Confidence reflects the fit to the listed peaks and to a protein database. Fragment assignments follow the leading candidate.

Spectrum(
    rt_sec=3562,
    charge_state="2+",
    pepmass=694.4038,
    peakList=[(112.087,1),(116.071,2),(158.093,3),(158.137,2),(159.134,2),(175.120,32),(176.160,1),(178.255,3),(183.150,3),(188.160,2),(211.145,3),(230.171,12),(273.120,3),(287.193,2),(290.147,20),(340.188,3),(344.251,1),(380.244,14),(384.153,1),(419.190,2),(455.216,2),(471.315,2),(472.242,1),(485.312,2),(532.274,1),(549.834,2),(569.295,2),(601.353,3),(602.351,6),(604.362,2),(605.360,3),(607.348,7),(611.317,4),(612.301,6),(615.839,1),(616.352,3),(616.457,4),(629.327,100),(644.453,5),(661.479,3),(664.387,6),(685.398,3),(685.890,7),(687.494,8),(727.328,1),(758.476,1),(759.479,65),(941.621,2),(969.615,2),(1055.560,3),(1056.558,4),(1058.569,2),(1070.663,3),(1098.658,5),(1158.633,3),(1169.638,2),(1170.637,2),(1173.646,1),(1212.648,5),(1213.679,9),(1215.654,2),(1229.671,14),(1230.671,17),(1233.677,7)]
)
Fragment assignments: 112.087 immonium R-NH3 | 158.093 y(1)-NH3 | 175.120 y(1) | 183.150 PL-CO internal | 211.145 PL internal | 230.171 intact tag | 273.120 y(2)-NH3 | 287.193 b(1) | 290.147 y(2) | 340.188 PLE internal | 419.190 y(3) | 455.216 DPLE internal | 485.312 b(5)++ | 532.274 y(4) | 549.834 b(6)++ | 607.348 b(7)++ | 611.317 y(5)-H2O | 612.301 y(5)-NH3 | 616.457 a(2) | 629.327 y(5) | 644.453 b(2) | 685.398 precursor-H2O++ | 685.890 precursor-NH3++ | 727.328 y(6)-NH3 | 759.479 b(3) | 941.621 a(5) | 969.615 b(5) | 1070.663 a(6) | 1098.658 b(6) | 1213.679 b(7)
Top hit: (tmt)-GK(tmt)DPLEDR
Assignment confidence: confident
Mods: a TMT 6/10/11-plex tag on the N-terminus and a TMT 6/10/11-plex tag on K2
Calculated monoisotopic mass: 1386.7873 Da
Mass error: +4.2 ppm
Explained intensity: 71%
Cleavages seen: 7 of 7
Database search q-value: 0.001
Protein: Anthranilate synthase (Dhaf_4375, B8FVH8)
Taxon: Desulfitobacterium hafniense
Observed mass: 1386.793 Da
Residues whose order the peaks leave open: none

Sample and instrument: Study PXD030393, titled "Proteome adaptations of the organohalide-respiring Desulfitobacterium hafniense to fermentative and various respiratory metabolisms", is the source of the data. Species sampled: Desulfitobacterium hafniense DCB-2. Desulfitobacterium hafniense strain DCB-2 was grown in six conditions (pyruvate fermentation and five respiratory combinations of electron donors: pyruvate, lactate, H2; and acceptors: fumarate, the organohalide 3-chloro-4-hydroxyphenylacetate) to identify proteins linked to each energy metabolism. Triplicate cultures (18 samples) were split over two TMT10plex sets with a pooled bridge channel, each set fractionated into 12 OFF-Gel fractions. Recorded for this sample: strain: DCB-2; material: cells; extract: OFF-Gel peptide fraction; fraction: 02. Digestion was done with trypsin. The mass spectrometer used was Orbitrap Fusion Lumos, with HCD as the fragmentation method.